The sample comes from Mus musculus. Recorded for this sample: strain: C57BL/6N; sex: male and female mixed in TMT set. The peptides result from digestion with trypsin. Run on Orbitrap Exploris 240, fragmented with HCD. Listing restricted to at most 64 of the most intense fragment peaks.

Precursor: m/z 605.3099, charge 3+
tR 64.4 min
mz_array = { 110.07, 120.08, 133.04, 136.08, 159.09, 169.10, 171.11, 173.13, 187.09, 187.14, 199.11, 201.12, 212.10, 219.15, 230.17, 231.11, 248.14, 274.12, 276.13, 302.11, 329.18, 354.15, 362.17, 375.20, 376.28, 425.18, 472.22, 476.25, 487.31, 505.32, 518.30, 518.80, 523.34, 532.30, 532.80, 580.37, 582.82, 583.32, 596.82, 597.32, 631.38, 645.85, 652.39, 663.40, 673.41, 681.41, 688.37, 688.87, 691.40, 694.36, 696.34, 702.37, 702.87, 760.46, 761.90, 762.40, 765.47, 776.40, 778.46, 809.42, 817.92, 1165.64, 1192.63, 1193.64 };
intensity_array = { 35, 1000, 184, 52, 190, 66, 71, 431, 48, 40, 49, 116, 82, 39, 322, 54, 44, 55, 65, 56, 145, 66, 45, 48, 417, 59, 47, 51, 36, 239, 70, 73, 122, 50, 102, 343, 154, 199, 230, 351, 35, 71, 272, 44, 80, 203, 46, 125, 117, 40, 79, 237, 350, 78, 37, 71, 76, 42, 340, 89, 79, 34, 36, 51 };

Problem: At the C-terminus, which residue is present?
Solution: It is lysine (K).

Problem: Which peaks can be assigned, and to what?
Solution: 120.08 imm. F; 133.04 imm. C(cam); 159.09 imm. W; 171.11 int PT-CO; 173.13 a2; 199.11 int PT; 201.12 b2; 230.17 cleaved tag; 248.14 int QF-CO; 274.12 int DW-CO; 276.13 int QF; 302.11 int DW; 329.18 b3; 362.17 int FVD; 375.20 int QFV; 376.28 y1; 476.25 b4; 523.34 y2; 580.37 y3; 663.40 y4-H2O; 681.41 y4; 760.46 y5-H2O; 778.46 y5

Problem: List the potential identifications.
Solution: SIQFVDWC(+57.02)PTGFK(+229.16)
Match confidence: 99%
Competing matches: n/a